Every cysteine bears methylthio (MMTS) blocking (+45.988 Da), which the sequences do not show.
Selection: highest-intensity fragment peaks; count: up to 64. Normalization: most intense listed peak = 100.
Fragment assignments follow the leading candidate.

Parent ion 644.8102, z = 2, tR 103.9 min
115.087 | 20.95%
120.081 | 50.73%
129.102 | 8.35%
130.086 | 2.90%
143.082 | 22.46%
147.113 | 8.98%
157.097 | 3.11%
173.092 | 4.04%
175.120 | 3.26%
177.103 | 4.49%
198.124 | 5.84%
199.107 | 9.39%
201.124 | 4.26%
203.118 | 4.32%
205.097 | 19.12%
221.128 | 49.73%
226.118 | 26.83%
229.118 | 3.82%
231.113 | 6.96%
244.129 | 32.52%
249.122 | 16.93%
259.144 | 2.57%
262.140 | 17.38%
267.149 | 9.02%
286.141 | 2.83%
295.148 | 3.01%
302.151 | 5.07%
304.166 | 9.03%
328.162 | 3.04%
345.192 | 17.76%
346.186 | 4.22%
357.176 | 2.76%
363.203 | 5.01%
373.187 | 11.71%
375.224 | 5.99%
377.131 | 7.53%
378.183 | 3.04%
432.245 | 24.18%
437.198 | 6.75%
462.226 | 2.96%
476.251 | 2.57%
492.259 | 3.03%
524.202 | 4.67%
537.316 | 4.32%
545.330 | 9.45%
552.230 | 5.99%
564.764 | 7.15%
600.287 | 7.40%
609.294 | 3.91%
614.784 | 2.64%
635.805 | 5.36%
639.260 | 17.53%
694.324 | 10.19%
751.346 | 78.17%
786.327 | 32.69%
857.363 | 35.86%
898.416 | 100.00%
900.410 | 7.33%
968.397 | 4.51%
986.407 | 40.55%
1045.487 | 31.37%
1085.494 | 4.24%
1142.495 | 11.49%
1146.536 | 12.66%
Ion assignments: 147.113 y1 +K, 262.140 y2 +D, 375.224 y3 +I, 432.245 y4 +G, 545.330 y5 +I, 694.324 y6 +C, 751.346 y7 +G, 898.416 y8 +F, 1045.487 y9 +F, 1146.536 y10 +T, 609.294 y11²⁺ +A, 143.082 b2 +AA, 244.129 b3 +T, 857.363 b8, 1142.495 b11 +GID, 129.102 y1-H2O, 130.086 y1-NH3, 564.764 y10-H2O²⁺, 600.287 y11-H2O²⁺, 226.118 b3-H2O, 373.187 b4-H2O, 115.087 a2, 635.805 parent-H2O²⁺, 173.092 internal AT, 201.124 internal ID-CO, 221.128 internal TF-CO, 229.118 internal ID, 231.113 internal TF-H2O, 249.122 internal TF, 286.141 internal GID, 377.131 internal GCIG, 120.081 immonium F
Best match: AATFFGCIGIDK
Match confidence: 99%
Chemical formula: C58H89N13O16S2; Mass error: +5.2 ppm; Matched intensity: 72%; Backbone bonds with an ion: 11 of 11; Protein match: Adenosine kinase (Adk, Q64640); Location: 99-110; Observed mass: 1287.606 Da; Residues the ladder does not order: none
Probable second peptide in the scan: FGVEAFSDCLR (2+), giving 175.120 y1, 205.097 b2, 304.166 b3, 437.198 y3, 552.230 y4, 639.260 y5, 786.327 y6, 986.407 y8

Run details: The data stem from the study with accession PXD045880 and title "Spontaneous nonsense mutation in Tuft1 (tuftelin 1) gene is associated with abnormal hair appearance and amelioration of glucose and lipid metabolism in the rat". This sample is of Rattus norvegicus origin. The sample: strain: BXH6 recombinant inbred; material: liver; genotype: Tuft1 nonsense mutant. Digestion enzyme: trypsin. MS2 spectra: HCD, acquired on Orbitrap Exploris 480.